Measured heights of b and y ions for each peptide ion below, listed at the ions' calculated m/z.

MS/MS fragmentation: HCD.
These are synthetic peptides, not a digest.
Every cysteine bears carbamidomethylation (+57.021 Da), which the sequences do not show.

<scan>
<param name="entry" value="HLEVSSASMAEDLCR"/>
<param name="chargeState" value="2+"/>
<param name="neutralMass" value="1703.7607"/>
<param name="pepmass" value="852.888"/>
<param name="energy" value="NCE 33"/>
<mz>175.119 251.150 335.150 380.193 448.234 479.261 563.261 566.293 692.303 763.340 894.381 981.413 1052.450 1139.482 1226.514 1257.542 1325.582 1370.626 1454.625 1567.709</mz>
<intensity>22 89 3 30 23 18 9 5 11 7 8 19 17 34 62 3 44 3 100 27</intensity>
<assignment>"y1" "b2" "y2" "b3" "y3" "b4" "y4" "b5" "y5" "y6" "y7" "y8" "y9" "y10" "y11" "b12" "y12" "b13" "y13" "y14"</assignment>
</scan>

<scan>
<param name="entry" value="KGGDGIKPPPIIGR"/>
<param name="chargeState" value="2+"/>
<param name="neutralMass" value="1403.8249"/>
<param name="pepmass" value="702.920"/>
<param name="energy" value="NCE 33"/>
<mz>175.119 232.140 243.145 345.224 358.172 375.237 415.194 524.337 528.278 530.811 555.361 610.362 638.872 652.414 656.373 749.467 753.425 877.562 990.646 1047.667 1276.737</mz>
<intensity>9 2 1 1 18 2 2 3 22 1 1 2 7 12 30 100 3 30 2 16 2</intensity>
<assignment>"y1" "y2" "b3" "y3" "b4" "y7^2" "b5" "y10^2" "b6" "b11^2" "y5" "y12^2" "y13^2" "y6" "b7" "y7" "b8" "y8" "y9" "y10" "y13"</assignment>
</scan>

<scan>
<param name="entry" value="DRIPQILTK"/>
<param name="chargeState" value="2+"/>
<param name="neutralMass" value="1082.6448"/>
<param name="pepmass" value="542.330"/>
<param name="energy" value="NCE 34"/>
<mz>147.113 241.640 248.160 272.135 305.669 350.224 361.245 362.211 385.219 418.753 469.277 474.329 484.816 610.331 699.440 723.415 812.524 836.499 937.547</mz>
<intensity>62 2 72 14 20 2 25 8 20 3 11 6 33 91 16 100 7 70 27</intensity>
<assignment>"y1" "b4^2" "y2" "b2" "b5^2" "y6^2" "y3" "b6^2" "b3" "b7^2" "b8^2" "y4" "y8^2" "b5" "y6" "b6" "y7" "b7" "b8"</assignment>
</scan>

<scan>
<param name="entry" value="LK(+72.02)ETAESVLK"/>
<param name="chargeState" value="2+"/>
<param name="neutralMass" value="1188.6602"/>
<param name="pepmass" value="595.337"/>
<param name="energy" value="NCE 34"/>
<mz>147.113 260.197 314.207 359.265 443.250 446.297 538.795 544.298 575.340 615.335 646.377 744.377 747.425 876.467 1076.583</mz>
<intensity>24 24 41 6 12 15 10 2 6 2 13 2 40 100 22</intensity>
<assignment>"y1" "y2" "b2" "y3" "b3" "y4" "y9^2" "b4" "y5" "b5" "y6" "b6" "y7" "y8" "y9"</assignment>
</scan>

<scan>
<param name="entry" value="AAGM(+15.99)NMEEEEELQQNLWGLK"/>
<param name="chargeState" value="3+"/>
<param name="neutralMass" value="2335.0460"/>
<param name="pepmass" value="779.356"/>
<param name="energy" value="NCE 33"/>
<mz>147.113 200.103 260.197 317.218 461.181 503.298 616.382 730.425 858.483 979.350 986.542 1099.626</mz>
<intensity>100 34 19 50 40 26 30 53 52 20 75 30</intensity>
<assignment>"y1" "b3" "y2" "y3" "b5" "y4" "y5" "y6" "y7" "b9" "y8" "y9"</assignment>
</scan>

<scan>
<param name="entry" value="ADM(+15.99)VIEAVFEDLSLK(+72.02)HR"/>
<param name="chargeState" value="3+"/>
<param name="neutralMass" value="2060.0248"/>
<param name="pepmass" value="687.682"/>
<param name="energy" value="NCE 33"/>
<mz>175.119 187.071 312.178 313.193 334.107 433.175 512.294 608.820 625.378 693.872 712.410 758.394 825.494 940.521 1069.564 1216.632 1315.700 1386.738</mz>
<intensity>100 14 25 8 60 17 36 30 15 13 62 10 45 41 57 94 21 18</intensity>
<assignment>"y1" "b2" "y2" "y4^2" "b3" "b4" "y3" "y9^2" "y4" "y11^2" "y5" "y12^2" "y6" "y7" "y8" "y9" "y10" "y11"</assignment>
</scan>

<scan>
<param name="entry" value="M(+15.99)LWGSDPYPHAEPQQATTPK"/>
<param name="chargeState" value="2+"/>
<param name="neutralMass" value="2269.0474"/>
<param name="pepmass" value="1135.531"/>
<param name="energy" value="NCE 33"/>
<mz>147.113 244.166 261.127 345.213 446.261 447.206 604.307 652.833 706.286 782.891 870.468 966.403 999.511 1005.471 1070.548 1207.607 1304.659 1400.594 1564.775</mz>
<intensity>29 100 28 20 14 38 13 45 15 24 71 9 23 9 25 18 84 11 47</intensity>
<assignment>"y1" "y2" "b2" "y3" "y4" "b3" "y11^2" "y12^2" "b6" "y14^2" "y8" "b8" "y9" "y18^2" "y10" "y11" "y12" "b12" "y14"</assignment>
</scan>